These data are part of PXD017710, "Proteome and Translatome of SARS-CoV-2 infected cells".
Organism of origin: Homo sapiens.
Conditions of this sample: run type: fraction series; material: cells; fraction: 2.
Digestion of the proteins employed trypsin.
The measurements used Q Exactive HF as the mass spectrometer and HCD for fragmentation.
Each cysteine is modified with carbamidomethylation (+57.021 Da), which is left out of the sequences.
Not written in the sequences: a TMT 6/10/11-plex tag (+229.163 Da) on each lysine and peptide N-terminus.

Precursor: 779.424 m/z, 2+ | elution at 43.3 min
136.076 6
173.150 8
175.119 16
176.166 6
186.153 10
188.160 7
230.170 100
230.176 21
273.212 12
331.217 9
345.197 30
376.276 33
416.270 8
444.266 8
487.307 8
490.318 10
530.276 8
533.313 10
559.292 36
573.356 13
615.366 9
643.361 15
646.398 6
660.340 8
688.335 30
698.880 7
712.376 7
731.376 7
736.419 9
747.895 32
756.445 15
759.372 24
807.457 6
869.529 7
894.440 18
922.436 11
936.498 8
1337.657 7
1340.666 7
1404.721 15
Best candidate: TTTIYEEDK
Match probability: 0.90
Modifications: only the fixed ones
Elemental formula: C63[13C]8H114N12[15N]2O24
Theoretical neutral mass: 1556.8339 Da
Bonds covered: 4 of 8
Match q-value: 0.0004
Protein: Kinesin-like protein KIF23 (KIF23, Q02241)
Residues: 578-586
Neutral mass: 1556.833 Da
Identified fragments:
136.076  immonium Y
230.170  tag ion
331.217  b1
376.276  y1
533.313  b3
646.398  b4
731.376  y4-H2O
894.440  y5-H2O
Probable second peptide in the scan: GEGGILINSQGER, 2+, precursor 779.92. Ions: y1 175.119, b4 530.276, b5 643.361, b6 756.445, b7 869.529